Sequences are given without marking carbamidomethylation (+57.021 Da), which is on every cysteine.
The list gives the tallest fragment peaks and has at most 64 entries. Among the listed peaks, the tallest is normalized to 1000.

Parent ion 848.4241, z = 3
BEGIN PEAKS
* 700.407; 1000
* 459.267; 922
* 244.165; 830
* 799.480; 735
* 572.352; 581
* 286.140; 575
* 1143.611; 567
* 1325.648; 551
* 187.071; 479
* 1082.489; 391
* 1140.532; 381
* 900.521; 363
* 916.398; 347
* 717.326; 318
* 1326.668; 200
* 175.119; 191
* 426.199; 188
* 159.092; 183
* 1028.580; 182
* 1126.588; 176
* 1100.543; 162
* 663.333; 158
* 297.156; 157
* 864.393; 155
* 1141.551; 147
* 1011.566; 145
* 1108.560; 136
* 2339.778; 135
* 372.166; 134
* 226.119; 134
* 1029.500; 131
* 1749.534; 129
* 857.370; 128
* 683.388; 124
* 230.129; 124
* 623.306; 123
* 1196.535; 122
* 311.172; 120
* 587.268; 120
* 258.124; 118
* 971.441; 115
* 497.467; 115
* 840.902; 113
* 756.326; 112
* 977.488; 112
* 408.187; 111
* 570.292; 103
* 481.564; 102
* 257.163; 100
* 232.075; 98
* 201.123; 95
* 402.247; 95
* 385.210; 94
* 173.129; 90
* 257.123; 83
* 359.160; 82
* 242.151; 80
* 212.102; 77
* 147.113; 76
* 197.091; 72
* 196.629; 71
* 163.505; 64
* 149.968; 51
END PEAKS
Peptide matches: {"GEVVNAACAVDAGSVDQTVQLGQVR": 0.99}
Mods: only the fixed ones | Elemental formula: C104H175N33O39S | Monoisotopic mass: 2542.2446 Da | Error: +2.3 ppm | Explained intensity: 51% | Bond coverage: 13 of 24 | Source protein: Type-1 fimbrial protein, A chain (fimA, P04128) | Residues: 37-61 | Species: Escherichia coli | Precursor neutral mass: 2542.250 Da
Identified fragments:
BEGIN PEAKS
* 700.407; 1000 <y6>
* 459.267; 922 <y4>
* 244.165; 830 <?>
* 799.480; 735 <y7>
* 572.352; 581 <y5>
* 286.140; 575 <b3>
* 1143.611; 567 <y10>
* 1325.648; 551 <?>
* 187.071; 479 <b2>
* 1082.489; 391 <?>
* 1140.532; 381 <?>
* 900.521; 363 <y8>
* 916.398; 347 <?>
* 717.326; 318 <?>
* 1326.668; 200 <?>
* 175.119; 191 <y1>
* 426.199; 188 <?>
* 159.092; 183 <?>
* 1028.580; 182 <y9>
* 1126.588; 176 <y10-NH3>
* 1100.543; 162 <?>
* 663.333; 158 <?>
* 297.156; 157 <?>
* 864.393; 155 <?>
* 1141.551; 147 <?>
* 1011.566; 145 <y9-NH3>
* 1108.560; 136 <?>
* 2339.778; 135 <?>
* 372.166; 134 <?>
* 226.119; 134 <?>
* 1029.500; 131 <?>
* 1749.534; 129 <?>
* 857.370; 128 <?>
* 683.388; 124 <y6-NH3>
* 230.129; 124 <?>
* 623.306; 123 <b7-H2O>
* 1196.535; 122 <b13-H2O>
* 311.172; 120 <?>
* 587.268; 120 <?>
* 258.124; 118 <?>
* 971.441; 115 <?>
* 497.467; 115 <?>
* 840.902; 113 <?>
* 756.326; 112 <?>
* 977.488; 112 <?>
* 408.187; 111 <?>
* 570.292; 103 <b6>
* 481.564; 102 <?>
* 257.163; 100 <y2-NH3>
* 232.075; 98 <internal AC>
* 201.123; 95 <internal TV>
* 402.247; 95 <y3>
* 385.210; 94 <b4>
* 173.129; 90 <internal TV-CO>
* 257.123; 83 <internal NAA>
* 359.160; 82 <?>
* 242.151; 80 <internal QL>
* 212.102; 77 <?>
* 147.113; 76 <?>
* 197.091; 72 <?>
* 196.629; 71 <?>
* 163.505; 64 <?>
* 149.968; 51 <?>
END PEAKS

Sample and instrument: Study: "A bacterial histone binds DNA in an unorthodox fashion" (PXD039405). Recorded for this sample: organism: Bdellovibrio bacteriovorus; material: cells; extract: whole cell extract; method: Q Exactive, HCD, 120 min gradient. Digested with trypsin. Fragmented by HCD.